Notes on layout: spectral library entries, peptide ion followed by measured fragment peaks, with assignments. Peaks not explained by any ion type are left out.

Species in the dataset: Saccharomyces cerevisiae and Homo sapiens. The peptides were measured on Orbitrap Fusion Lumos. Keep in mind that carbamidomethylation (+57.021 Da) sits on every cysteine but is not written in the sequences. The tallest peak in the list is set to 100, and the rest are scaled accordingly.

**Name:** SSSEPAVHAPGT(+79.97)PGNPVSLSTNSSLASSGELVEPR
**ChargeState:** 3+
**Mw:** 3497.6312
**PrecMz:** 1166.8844
# m/z Abund assignment
169.134 21 internal PV-CO
175.119 19 y1
197.129 11 internal PV
201.124 12 internal SL
244.094 7 b3-H2O
266.151 18 internal PVS-H2O
269.125 16 internal PGN
272.173 91 y2
284.161 17 internal PVS
397.245 7 internal PVSL
401.216 32 y3
476.263 14 internal PAVHA
500.284 12 y4
604.214 8 internal PGT(+79.97)PGN
613.369 18 y5
658.307 7 b7
686.320 10 b15-H3PO4^2+
686.822 12 b15-H3PO4^2+ isotope
742.411 8 y6
795.365 26 b8
799.432 35 y7
838.407 8 a9
848.391 11 b9-H2O
866.403 62 b9
886.465 38 y8
973.498 89 y9
1020.480 7 b11
1044.535 100 y10
1103.515 75 b12-H3PO4
1149.588 9 y23^2+
1157.618 44 y11
1244.650 46 y12
1331.683 44 y13
1371.631 33 b15-H3PO4
1445.727 42 y14
1469.609 59 b15
1529.758 10 y15-NH3
1546.774 36 y15
1567.758 8 b17-H3PO4
1633.806 63 y16
1665.737 12 b17
1746.890 16 y17
1816.907 10 y18-NH3
1833.922 43 y18
Probability: 0.99

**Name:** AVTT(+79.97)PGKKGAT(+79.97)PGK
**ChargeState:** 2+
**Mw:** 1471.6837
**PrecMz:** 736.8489
# m/z Abund assignment
129.103 17 y1-H2O
143.118 14 a2
147.113 8 y1
153.103 4 b2-H2O
171.113 18 b2
186.124 4 y2-H2O
204.135 5 y2
272.161 4 b3
283.177 19 y3-H2O
301.188 59 y3
355.198 8 b4-H3PO4
384.225 7 y4-H3PO4
453.175 4 b4
461.778 10 y10-H3PO4^2+
501.762 3 y10-H2O^2+
510.767 8 y10^2+
552.286 9 y11-H3PO4^2+
602.809 7 y12-H3PO4^2+
610.261 6 y6
614.809 5 b13-H3PO4^2+
687.862 100 precursor-H3PO4^2+
720.346 5 y7-H2O
727.843 7 precursor-H2O^2+
922.547 29 y10-H3PO4
991.498 4 b10
1002.510 6 y10-H2O
1020.526 20 y10
1074.535 21 b11-H3PO4
1103.558 3 y11-H3PO4
1172.510 3 b11
Probability: 0.99